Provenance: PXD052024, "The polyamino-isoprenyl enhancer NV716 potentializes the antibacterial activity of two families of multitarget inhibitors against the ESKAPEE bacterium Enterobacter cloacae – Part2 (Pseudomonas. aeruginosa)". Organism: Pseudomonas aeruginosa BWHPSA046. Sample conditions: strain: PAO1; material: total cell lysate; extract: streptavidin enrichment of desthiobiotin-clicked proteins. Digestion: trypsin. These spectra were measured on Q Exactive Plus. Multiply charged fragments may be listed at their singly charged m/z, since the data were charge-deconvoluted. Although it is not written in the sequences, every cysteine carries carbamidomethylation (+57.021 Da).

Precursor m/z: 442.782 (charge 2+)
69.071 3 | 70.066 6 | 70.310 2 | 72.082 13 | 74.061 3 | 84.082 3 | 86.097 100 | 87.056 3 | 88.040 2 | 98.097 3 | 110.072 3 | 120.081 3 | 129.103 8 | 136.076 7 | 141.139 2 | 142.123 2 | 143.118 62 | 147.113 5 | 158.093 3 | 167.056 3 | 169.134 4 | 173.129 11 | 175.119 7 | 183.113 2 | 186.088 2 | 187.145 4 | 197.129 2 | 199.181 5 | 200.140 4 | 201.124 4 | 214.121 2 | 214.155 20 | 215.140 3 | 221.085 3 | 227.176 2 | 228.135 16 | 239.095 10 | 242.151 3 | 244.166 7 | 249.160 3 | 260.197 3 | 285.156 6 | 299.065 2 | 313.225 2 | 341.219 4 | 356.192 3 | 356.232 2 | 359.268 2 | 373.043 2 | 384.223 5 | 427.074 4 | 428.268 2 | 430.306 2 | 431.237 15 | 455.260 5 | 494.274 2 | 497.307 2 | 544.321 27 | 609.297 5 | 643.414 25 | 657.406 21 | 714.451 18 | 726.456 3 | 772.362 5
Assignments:
ion	m/z
y1 +K	147.113
y2 +I	260.197
y3 +V	359.268
y4 +A	430.306
y7 +NAV	714.451
b3 +VAN	285.156
b4 +A	356.192
b5 +V	455.260
y1-H2O	129.103
a2	143.118
int AN-CO	158.093
int AN	186.088
int AVA	242.151
int AVAV	341.219
immonium V	72.082
immonium K-NH3	84.082
immonium L/I	86.097
immonium N	87.056
Peptide: VANAVAVIK [very high]
Modified residues: none
Elemental formula: C40H73N11O11
Calculated mass: 883.5491 Da
Share of listed intensity explained: 47%
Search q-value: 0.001
Organism: Pseudomonas aeruginosa
Neutral mass: 883.549 Da
Residues the ladder does not order: V1-A2